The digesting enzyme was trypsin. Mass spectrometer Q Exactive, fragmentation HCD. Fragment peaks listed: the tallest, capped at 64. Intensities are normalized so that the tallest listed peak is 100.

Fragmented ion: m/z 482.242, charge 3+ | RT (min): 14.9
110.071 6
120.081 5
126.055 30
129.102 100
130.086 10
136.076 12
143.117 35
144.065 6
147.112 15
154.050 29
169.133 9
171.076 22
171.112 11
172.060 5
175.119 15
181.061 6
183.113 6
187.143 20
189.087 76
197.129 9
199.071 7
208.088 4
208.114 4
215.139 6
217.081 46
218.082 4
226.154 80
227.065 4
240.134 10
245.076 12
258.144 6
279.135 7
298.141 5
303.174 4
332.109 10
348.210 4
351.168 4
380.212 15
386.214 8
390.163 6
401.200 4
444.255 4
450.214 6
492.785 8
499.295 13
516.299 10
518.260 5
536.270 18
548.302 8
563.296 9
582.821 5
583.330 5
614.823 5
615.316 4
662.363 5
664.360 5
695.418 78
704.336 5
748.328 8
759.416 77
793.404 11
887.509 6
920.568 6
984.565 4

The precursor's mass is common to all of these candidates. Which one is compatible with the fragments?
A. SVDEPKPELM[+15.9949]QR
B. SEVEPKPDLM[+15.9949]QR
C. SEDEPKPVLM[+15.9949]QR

C fits best.

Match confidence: confident
Interpreted peaks: 175.12 -> y1; 189.09 -> a2; 199.07 -> b2-H2O; 217.08 -> b2; 303.17 -> y2; 332.11 -> b3; 348.21 -> y6-CH4SO^2; 380.21 -> y6^2; 386.21 -> y3-CH4SO; 444.26 -> y7^2; 450.21 -> y3; 492.79 -> y8^2; 499.30 -> y4-CH4SO; 548.30 -> y9-H2O^2; 563.30 -> y4; 582.82 -> y10-CH4SO^2; 614.82 -> y10^2; 662.36 -> y5; 695.42 -> y6-CH4SO; 759.42 -> y6; 887.51 -> y7; 920.57 -> y8-CH4SO; 984.57 -> y8